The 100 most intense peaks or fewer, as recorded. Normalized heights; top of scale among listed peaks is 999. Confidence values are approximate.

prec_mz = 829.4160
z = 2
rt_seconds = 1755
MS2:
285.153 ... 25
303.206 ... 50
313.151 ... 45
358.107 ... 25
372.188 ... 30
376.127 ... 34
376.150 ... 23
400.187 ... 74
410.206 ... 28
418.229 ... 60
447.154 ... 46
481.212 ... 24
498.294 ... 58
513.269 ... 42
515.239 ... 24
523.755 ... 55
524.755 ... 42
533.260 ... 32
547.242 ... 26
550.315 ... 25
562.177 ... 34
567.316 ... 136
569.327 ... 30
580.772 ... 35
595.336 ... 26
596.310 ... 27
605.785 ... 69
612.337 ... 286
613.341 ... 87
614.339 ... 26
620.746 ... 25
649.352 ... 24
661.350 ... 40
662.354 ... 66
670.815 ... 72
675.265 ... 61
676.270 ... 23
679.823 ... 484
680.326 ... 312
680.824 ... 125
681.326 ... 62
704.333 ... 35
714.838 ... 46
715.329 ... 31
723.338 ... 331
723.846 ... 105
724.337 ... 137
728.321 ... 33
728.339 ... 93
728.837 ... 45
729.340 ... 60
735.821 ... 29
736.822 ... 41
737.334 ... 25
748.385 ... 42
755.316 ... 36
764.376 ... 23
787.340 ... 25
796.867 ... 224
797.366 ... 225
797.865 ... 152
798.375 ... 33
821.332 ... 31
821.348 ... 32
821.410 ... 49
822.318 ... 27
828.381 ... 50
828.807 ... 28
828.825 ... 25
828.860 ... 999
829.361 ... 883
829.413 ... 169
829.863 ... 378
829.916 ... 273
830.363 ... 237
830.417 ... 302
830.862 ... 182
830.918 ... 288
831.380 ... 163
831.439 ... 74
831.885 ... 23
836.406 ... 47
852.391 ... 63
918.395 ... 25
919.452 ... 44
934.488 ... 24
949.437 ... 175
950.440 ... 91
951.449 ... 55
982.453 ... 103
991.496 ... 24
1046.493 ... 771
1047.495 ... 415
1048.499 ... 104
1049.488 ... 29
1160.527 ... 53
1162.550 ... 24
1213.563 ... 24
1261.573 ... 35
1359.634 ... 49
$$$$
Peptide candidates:
#1 LVSPTNPPGATSSC(+71.04)QK (secure, 99%)
Calculated monoisotopic mass: 1656.8141 Da | Error: +2.0 ppm | Explained intensity: 46% | Source protein: General vesicular transport factor p115 (USO1, O60763) | Residues: 290-305 | Measured neutral mass: 1656.817 Da | Specificity: one end was not made by the enzyme | Order taken from the database: L1-V2, G9-A10, T11-K16
Assignments:
int PTN 313.151
int PTNP 410.206
b5+ 498.294
y10-NH3++ 515.239
y10++ 523.755
y11++ 580.772
b6+ 612.337
b6+ isotope 613.341
b6+ 2nd isotope 614.339
y13-H2O++ 670.815
y13++ 679.823
y13++ isotope 680.326
y13++ 2nd isotope 680.824
y13++ 3rd isotope 681.326
y14-NH3++ 714.838
y14++ 723.338
y14++ isotope 723.846
prec++ 829.413
prec++ isotope 829.916
prec++ 2nd isotope 830.417
prec++ 3rd isotope 830.918
y8+ 852.391
b10+ 934.488
y9+ 949.437
y9+ isotope 950.440
y9+ 2nd isotope 951.449
y10+ 1046.493
y10+ isotope 1047.495
y10+ 2nd isotope 1048.499
y11+ 1160.527
y12+ 1261.573

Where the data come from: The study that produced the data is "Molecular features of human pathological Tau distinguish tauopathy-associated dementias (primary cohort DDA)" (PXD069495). The origin of the sample is Homo sapiens. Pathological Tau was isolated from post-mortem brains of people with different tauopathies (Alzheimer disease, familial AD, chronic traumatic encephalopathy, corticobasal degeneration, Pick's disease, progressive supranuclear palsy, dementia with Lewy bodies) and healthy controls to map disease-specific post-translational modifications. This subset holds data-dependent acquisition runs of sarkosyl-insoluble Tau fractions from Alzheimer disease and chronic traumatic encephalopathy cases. The sample: material: cerebral cortex; clinical group: Alzheimer disease; extract: sarkosyl-insoluble fraction. enzyme=trypsin. Acquisition instrument: timsTOF Pro.